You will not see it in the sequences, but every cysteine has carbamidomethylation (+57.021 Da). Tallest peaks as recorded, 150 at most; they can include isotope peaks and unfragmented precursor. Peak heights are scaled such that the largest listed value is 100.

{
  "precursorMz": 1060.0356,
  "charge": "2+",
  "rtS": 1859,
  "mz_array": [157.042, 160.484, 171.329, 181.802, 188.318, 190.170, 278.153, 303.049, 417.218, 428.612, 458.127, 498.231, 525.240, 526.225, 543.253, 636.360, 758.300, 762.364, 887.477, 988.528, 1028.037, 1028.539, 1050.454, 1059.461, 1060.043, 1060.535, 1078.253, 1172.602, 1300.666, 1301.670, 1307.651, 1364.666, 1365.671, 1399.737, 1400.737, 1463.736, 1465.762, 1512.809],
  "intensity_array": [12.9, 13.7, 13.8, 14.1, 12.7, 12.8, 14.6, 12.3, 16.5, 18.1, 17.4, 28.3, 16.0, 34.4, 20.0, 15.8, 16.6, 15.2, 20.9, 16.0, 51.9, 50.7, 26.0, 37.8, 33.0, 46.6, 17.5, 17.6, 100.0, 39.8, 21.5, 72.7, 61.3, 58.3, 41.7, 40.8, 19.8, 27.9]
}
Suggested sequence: GGSNGGLLVGATM(+15.99)TQRPDLMK
Probability: 90%
Precursor mass error: +0.2 ppm
Matched intensity: 67%
Bond coverage: 7 of 20
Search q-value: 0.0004
Source protein: prolyl oligopeptidase (Fjoh_1313, A5FKD2)
Residues: 547-567
Taxon: Flavobacterium johnsoniae
Residues the ladder does not order: G1-L7, A11-M13, Q15-L19, M20-K21
Ion assignments: y2 = 278.153; b7-H2O = 525.240; b7-NH3 = 526.225; b7 = 543.253; y7 = 887.477; y8 = 988.528; precursor-CH4SO++ = 1028.037; precursor-CH4SO++ iso1 = 1028.539; precursor++ = 1060.043; precursor++ iso1 = 1060.535; y12-CH4SO = 1300.666; y12-CH4SO iso1 = 1301.670; y11 = 1307.651; y12 = 1364.666; y12 iso1 = 1365.671; y13-CH4SO = 1399.737; y13-CH4SO iso1 = 1400.737; y13 = 1463.736

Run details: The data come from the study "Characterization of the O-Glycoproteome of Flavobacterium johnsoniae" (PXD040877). The analysed material came from Flavobacterium johnsoniae UW101. The sample was digested using trypsin. Measurements were performed with Orbitrap Fusion Lumos as the instrument.